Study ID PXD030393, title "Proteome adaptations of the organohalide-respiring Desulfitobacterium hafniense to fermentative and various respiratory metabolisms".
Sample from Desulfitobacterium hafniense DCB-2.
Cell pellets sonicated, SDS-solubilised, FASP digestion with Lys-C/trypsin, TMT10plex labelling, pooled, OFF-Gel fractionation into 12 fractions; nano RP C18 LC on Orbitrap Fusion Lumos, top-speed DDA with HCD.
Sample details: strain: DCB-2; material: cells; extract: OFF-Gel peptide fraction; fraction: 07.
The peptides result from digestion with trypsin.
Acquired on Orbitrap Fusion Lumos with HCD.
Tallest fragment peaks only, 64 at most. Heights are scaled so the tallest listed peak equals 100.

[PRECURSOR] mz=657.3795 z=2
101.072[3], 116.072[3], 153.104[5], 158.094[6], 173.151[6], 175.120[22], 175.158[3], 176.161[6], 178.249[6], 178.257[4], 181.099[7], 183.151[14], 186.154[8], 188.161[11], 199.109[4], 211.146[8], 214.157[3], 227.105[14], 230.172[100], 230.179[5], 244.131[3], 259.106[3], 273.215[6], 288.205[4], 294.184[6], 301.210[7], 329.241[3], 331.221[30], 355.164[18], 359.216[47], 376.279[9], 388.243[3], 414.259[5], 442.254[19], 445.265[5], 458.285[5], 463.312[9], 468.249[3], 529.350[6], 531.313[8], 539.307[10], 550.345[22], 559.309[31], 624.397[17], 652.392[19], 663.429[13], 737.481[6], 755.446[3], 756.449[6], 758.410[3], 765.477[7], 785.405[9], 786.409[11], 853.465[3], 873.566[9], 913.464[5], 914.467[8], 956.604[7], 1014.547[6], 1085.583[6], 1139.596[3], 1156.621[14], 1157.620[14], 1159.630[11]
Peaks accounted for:
mz,ion
175.120,y1 +R
288.205,y2 +L
529.350,y4 +QI
755.446,y6 +PE
301.210,b1 +[TMT6plex]-A
388.243,b2 +S
445.265,b3 +G
559.309,b4 +N
785.405,b6 +PE
913.464,b7 +Q
158.094,y1-NH3
273.215,a1
531.313,a4
101.072,Imm-Q
230.172,whole tag
Putative IDs: {"[TMT6plex]-ASGNPEQILR": "99%"}
Mods: a TMT 6/10/11-plex tag on the N-terminus
Molecular formula: C53[13C]4H97N16[15N]O18
Calculated monoisotopic mass: 1312.7302 Da
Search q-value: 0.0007
Measured neutral mass: 1312.744 Da
Stretches of unproven order: P5-E6